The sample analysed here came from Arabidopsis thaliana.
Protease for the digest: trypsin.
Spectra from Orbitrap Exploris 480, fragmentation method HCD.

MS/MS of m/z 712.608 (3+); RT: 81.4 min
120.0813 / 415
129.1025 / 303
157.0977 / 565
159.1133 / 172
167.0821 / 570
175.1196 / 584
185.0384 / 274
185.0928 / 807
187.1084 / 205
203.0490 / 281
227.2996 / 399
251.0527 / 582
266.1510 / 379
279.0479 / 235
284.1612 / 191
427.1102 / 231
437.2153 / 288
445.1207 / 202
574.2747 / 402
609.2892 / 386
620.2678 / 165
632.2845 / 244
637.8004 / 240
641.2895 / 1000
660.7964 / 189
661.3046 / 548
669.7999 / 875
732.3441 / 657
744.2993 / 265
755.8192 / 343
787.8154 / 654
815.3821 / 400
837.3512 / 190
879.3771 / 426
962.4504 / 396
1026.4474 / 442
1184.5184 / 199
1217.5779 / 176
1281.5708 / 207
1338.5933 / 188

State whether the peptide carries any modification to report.
Yes. To report: methylthio (MMTS) blocking on C2, methylthio (MMTS) blocking on C7 and oxidation on M13.

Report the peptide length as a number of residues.
Peptide length = 19 residues.

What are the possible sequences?
EC[Methylthio]PSVSC[Methylthio]GPGTFM[Oxidation]ASHFDR (high)

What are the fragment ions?
ion	m/z
y1	175.1196
y3	437.2153
y4	574.2747
y5	661.3046
y6	732.3441
y7	879.3771
y8	1026.4474
y10	1184.5184
y11	1281.5708
y11++	641.2895
y12	1338.5933
y12++	669.7999
y13++	744.2993
y14++	787.8154
y15++	837.3512
b2	279.0479
y7-CH4SO	815.3821
y8-CH4SO	962.4504
y11-CH4SO	1217.5779
y11-CH4SO++	609.2892
y11-H2O++	632.2845
y12-CH4SO++	637.8004
y12-H2O++	660.7964
y14-CH4SO++	755.8192
b4-H2O	445.1207
a2	251.0527
int PS-CO	157.0977
int SV-CO	159.1133
int PS-H2O	167.0821
int PS	185.0928
int SV	187.1084
int PSV-H2O	266.1510
int PSV	284.1612
immonium F	120.0813

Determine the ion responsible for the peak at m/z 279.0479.
It is b2 at m/z 279.0479: the first 2 residues (EC), charge 1+.

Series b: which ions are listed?
b2.